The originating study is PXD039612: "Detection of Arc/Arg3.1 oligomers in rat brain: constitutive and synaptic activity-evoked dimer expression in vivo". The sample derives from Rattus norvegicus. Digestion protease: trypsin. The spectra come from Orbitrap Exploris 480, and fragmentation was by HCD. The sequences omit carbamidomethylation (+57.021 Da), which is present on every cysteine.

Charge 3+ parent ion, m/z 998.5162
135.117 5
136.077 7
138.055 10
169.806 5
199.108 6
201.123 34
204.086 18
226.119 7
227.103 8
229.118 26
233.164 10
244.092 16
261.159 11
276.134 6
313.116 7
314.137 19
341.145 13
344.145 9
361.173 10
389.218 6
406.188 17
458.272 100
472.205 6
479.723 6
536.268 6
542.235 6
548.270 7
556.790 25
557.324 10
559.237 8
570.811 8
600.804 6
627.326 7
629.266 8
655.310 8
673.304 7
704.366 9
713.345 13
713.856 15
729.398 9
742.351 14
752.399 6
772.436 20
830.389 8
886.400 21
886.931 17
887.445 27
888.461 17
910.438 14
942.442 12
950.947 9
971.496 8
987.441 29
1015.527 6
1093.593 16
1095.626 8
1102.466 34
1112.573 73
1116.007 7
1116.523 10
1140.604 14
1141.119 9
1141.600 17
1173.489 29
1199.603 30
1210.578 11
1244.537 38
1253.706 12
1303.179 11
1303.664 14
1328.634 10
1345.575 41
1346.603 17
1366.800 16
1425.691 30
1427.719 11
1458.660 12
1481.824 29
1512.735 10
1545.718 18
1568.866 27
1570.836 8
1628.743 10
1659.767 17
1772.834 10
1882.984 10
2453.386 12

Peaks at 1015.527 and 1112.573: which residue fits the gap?
Between the peaks lies a gap of 97.046, matching proline (P), for which the residue mass is 97.053.

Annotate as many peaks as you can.
458.272,y4
1112.573,y10
1199.603,y11
1425.691,y13
1481.824,b13
887.445,y8
1568.866,b14
556.790,y10²⁺
772.436,y7
314.137,internal SPE
1141.600,b10 M+1
1366.800,b12
1140.604,b10
341.145,internal PQD
713.345,y13²⁺
1253.706,b11
1210.578,b22-NH3²⁺
261.159,b2
1303.179,y24²⁺
1328.634,y12
233.164,a2
1512.735,y14
729.398,b6
655.310,internal PQDSQV
570.811,b10²⁺
548.270,y10-NH3²⁺
1015.527,y9
389.218,b3

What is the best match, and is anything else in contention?
LFQPSRPSLNLLDSPESPQDSQVPSVR
Reliability: 99%

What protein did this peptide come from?
Phosphorylase b kinase regulatory subunit alpha, skeletal muscle isoform (Phka1, Q64649), residues 724 to 750.